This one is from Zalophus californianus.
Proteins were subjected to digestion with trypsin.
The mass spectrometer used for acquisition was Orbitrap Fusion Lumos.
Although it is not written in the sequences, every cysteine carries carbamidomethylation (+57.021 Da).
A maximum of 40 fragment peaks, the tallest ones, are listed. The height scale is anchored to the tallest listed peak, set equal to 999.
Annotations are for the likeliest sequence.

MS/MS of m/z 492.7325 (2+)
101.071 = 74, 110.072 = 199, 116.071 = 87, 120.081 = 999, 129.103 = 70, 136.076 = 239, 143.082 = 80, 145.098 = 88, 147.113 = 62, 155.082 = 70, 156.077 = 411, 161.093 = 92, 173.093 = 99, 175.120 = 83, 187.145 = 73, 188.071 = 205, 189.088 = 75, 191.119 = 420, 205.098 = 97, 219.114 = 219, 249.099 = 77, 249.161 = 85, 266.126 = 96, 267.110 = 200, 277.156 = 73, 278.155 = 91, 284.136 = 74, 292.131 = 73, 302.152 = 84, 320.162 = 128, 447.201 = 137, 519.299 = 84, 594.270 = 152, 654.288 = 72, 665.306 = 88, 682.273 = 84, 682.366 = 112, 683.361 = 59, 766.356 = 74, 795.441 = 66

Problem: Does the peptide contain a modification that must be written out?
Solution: No, nothing to report.

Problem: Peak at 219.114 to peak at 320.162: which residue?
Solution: gap=101.048; residue=threonine (T); residue mass=101.048

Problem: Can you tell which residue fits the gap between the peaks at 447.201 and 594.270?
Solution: Observed difference: 147.069. Matching residue: phenylalanine (F). Residue mass: 147.068.

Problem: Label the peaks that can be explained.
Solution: 120.081 = Imm-F | 191.119 = a2 | 156.077 = y1 | 136.076 = Imm-Y | 219.114 = b2 | 267.110 = y2-17 | 110.072 = Imm-H | 594.270 = y4 | 447.201 = y3 | 320.162 = b3 | 173.093 = internal AT | 266.126 = y2-18 | 145.098 = internal AT-28 | 665.306 = y5 | 302.152 = b3-18 | 101.071 = Imm-Q | 766.356 = y6 | 284.136 = y2 | 292.131 = internal YQ | 155.082 = internal AT-18

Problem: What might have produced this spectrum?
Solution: FATAFYQH
Estimated probability: 99%

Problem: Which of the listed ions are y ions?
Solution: y1, y2, y3, y4, y5 and y6.